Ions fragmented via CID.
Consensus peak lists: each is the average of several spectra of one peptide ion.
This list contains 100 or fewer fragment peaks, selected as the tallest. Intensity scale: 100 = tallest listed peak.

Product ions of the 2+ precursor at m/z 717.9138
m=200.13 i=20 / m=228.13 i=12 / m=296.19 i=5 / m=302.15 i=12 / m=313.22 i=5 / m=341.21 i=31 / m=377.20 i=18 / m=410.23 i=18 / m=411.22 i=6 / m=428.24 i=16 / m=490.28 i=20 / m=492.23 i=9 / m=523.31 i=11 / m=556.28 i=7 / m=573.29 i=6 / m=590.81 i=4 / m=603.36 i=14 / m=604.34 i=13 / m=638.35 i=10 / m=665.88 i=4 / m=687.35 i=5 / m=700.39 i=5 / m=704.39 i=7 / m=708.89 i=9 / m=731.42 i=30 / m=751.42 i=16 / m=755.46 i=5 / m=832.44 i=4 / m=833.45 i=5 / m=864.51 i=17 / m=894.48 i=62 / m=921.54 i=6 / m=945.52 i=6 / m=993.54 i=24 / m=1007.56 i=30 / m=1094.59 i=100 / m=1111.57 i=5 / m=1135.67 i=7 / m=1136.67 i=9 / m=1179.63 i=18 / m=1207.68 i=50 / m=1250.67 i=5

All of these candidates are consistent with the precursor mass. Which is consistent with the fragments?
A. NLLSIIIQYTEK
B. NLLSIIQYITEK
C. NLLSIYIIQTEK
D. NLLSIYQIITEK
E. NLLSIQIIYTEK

Final answer: D, NLLSIYQIITEK. Totals of matched b and y ions: 9 for A, 11 for B, 11 for C, 15 for D and 9 for E.

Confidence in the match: confident
Ions assigned: 377.20 [y3]; 490.28 [y4]; 603.36 [y5]; 731.42 [y6]; 894.48 [y7]; 1007.56 [y8]; 1094.59 [y9]; 1207.68 [y10]; 604.34 [y10++]; 228.13 [b2]; 341.21 [b3]; 428.24 [b4]; 704.39 [b6]; 832.44 [b7]; 945.52 [b8]; 410.23 [b4-H2O]; 523.31 [b5-H2O]; 200.13 [a2]; 313.22 [a3]; 492.23 [int(SIYQ)]